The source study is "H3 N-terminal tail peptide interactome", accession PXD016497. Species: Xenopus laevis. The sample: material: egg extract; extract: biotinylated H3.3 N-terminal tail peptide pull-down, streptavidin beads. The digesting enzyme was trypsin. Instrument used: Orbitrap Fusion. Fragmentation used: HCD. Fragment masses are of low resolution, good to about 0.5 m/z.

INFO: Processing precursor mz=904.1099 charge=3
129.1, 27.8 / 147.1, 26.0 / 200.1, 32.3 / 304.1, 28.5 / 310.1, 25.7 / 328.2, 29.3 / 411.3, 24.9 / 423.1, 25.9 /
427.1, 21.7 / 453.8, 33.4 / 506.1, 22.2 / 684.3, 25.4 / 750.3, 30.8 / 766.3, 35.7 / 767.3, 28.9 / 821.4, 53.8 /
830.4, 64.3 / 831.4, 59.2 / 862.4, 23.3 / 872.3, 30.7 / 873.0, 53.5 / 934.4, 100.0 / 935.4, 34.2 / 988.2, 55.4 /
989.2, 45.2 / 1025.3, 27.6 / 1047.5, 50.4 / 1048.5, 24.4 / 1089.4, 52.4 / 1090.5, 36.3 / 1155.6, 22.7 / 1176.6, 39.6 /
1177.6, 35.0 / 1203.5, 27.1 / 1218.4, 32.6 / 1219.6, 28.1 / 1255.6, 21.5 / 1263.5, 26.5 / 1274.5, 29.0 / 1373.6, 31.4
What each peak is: y_1 +K = 147.1, y_2 +Y = 310.1, y_3 +L = 423.1, y_6 +PYM[+15.9949] = 830.4, y_9 +TGT = 1089.4, y_10 +E = 1218.4, b_2 +AQ = 200.1, b_3 +Q = 328.2, b_4 +V = 427.1, b_6 +WH = 750.3, b_7 +A = 821.4, b_7++ = 411.3, b_8 +I = 934.4, b_9 +I = 1047.5, b_10 +E = 1176.6, b_11 +S = 1263.5, b_15++ = 862.4, y_1-H2O = 129.1, b_12-H2O = 1373.6, b_8 13C = 935.4, b_9 13C = 1048.5, y_9 13C = 1090.5, b_10 13C = 1177.6, y_10 13C = 1219.6
Likeliest peptide: AQQVWHAIIESQTETGTPYM[+15.9949]LYK, probability 99%
Modified residues: oxidation on M20
Molecular formula: C122H184N30O38S
Calculated monoisotopic mass: 2709.3109 Da
Mass error: -1.1 ppm
Share of listed intensity explained: 62%
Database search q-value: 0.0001
Measured neutral mass: 2709.308 Da
Order not shown by the fragments: A1-Q2, W5-H6, Q12-T13, G16-T17, P18-M20